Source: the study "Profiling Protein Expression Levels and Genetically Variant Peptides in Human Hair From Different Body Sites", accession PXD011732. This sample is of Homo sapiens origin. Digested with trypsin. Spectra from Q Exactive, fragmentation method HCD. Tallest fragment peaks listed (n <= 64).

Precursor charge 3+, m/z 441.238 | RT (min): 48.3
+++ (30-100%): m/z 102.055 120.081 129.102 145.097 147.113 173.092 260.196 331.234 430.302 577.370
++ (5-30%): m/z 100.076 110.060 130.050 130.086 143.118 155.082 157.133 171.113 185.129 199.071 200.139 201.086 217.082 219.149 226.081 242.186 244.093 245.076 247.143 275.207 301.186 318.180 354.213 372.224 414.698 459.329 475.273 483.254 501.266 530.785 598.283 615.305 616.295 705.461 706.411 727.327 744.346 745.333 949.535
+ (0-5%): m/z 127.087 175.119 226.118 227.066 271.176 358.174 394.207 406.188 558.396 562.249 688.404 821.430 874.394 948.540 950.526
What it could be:
  TAAEN[+0.9840]EFVALKK	confident, 98%
Modifications: deamidation on N5
Formula: C59H96N14O20
Theoretical neutral mass: 1320.6925 Da
Cleavages seen: 7 of 11
Organism: Homo sapiens
Precursor neutral mass: 1320.692 Da
Stretches of unproven order: T1-A2, A3-E4, N5-E6, A9-L10
Peak labels: imm E 102.055, imm F 120.081, y1-H2O 129.102, y1-NH3 130.086, a2 145.097, y1 147.113, b2-H2O 155.082, b2 173.092, b3-H2O 226.118, y2 275.207, int(FVA) 318.180, y4 459.329, y8++ 475.273, y9-H2O++ 530.785, y5 558.396, y6 705.461, y8 949.535